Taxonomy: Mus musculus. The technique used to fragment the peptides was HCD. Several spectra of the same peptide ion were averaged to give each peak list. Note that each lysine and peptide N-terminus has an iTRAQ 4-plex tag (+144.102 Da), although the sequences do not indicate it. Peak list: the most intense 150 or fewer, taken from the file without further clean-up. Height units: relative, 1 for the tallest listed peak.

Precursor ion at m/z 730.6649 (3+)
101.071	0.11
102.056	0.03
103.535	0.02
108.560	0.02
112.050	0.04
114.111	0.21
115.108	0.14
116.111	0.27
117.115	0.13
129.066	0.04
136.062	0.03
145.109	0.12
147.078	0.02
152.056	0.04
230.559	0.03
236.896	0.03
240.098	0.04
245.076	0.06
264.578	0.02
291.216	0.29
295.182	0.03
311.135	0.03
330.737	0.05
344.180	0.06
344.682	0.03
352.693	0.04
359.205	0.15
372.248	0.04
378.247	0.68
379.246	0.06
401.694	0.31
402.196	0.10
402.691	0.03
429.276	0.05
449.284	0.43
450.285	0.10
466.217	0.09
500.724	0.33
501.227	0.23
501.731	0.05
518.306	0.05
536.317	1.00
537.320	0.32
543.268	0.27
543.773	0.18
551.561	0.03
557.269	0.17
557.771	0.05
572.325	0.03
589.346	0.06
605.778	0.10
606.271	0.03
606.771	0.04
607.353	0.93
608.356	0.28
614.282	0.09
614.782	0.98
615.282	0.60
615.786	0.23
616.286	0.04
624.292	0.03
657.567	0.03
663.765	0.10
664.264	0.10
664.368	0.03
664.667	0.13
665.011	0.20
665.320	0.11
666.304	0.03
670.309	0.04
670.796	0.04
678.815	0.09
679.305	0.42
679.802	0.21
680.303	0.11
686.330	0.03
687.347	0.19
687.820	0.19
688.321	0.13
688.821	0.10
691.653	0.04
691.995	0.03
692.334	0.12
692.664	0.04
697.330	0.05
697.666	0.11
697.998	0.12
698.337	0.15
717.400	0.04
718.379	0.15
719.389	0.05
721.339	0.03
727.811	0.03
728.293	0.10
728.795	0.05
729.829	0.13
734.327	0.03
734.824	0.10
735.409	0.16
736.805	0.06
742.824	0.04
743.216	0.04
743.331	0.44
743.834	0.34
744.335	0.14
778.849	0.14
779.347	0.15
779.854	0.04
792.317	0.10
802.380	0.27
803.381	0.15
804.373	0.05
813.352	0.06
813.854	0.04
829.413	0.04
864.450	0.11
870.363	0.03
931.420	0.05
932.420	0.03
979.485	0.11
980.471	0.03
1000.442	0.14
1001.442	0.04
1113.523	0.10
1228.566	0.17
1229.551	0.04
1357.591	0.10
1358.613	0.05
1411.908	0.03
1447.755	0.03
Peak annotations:
ion	m/z
y1+	291.216
y2+	378.247
y3+	449.284
y4+	536.317
y5+	607.353
y6+	735.409
y7+	864.450
y8+	979.485
b2+	372.248
b4+	572.325
b5+	687.347
b5++	344.180
b6+	802.380
b6++	401.694
b7+	931.420
b7++	466.217
b10++	663.765
b11++	728.293
b12++	792.317
y4-H2O+	518.306
y5-H2O+	589.346
y6-H2O+	717.400
y6-NH3+	718.379
y6-H2O++	359.205
b8-H3PO4+	1000.442
b8-H3PO4++	500.724
b9-H3PO4+	1113.523
b9-H3PO4++	557.269
b10-H3PO4+	1228.566
b10-H3PO4++	614.782
b11-H3PO4+	1357.591
b11-H3PO4++	679.305
b12-H3PO4++	743.331
b13-H3PO4++	778.849
internal-DE	245.076
immonium Q	101.071
immonium E	102.056
whole tag	145.109
reporter ion	114.111
reporter ion	115.108
reporter ion	116.111
reporter ion	117.115
b5++ isotope	344.682
y2+ isotope	379.246
b6++ isotope	402.196
b6++ 2nd isotope	402.691
y3+ isotope	450.285
b8-H3PO4++ isotope	501.227
b8-H3PO4++ 2nd isotope	501.731
y4+ isotope	537.320
b9-H3PO4++ isotope	557.771
y5+ isotope	608.356
b10-H3PO4++ isotope	615.282
b10-H3PO4++ 2nd isotope	615.786
b10-H3PO4++ 3rd isotope	616.286
b10++ isotope	664.264
b11-H3PO4++ isotope	679.802
b11-H3PO4++ 2nd isotope	680.303
y6-NH3+ isotope	719.389
b11++ isotope	728.795
b12-H3PO4++ isotope	743.834
b12-H3PO4++ 2nd isotope	744.335
b13-H3PO4++ isotope	779.347
b13-H3PO4++ 2nd isotope	779.854
b6+ isotope	803.381
b6+ 2nd isotope	804.373
b7+ isotope	932.420
y8+ isotope	980.471
b8-H3PO4+ isotope	1001.442
b10-H3PO4+ isotope	1229.551
b11-H3PO4+ isotope	1358.613
Match: AREADDES(+79.97)LDEQASASK, very high
PTMs: phosphorylation on S8
Calculated mass: 2188.9729 Da
From protein: Cdc42 effector protein 4 (Cdc42ep4, Q9JM96)
Protein's organism: Mus musculus